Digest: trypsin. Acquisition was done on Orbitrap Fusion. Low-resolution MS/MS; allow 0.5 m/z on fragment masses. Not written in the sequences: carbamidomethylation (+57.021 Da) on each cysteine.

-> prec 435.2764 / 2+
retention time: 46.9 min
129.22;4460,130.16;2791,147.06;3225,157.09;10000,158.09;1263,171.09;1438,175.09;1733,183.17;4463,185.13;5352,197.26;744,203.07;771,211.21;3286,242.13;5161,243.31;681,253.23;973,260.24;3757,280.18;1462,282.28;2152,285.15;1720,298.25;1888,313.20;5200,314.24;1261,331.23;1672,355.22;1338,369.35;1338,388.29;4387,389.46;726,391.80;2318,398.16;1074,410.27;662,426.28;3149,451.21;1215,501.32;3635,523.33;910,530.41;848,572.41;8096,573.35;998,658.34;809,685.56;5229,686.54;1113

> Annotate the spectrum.
147.06 y1 +K; 260.24 y2 +L; 331.23 y3 +A; 388.29 y4 +G; 501.32 y5 +I; 572.41 y6 +A; 685.56 y7 +L; 391.80 y8(2+) +P; 185.13 b2 +SP; 298.25 b3 +L; 369.35 b4 +A; 129.22 y1-18; 242.13 y2-18; 313.20 y3-18; 280.18 b3-18; 157.09 a2; 426.28 parent-18(2+); 389.46 y4 13C; 573.35 y6 13C; 686.54 y7 13C

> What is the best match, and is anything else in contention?
1) SPLAIGALK, probability 99%

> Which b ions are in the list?
b2, b3 and b4.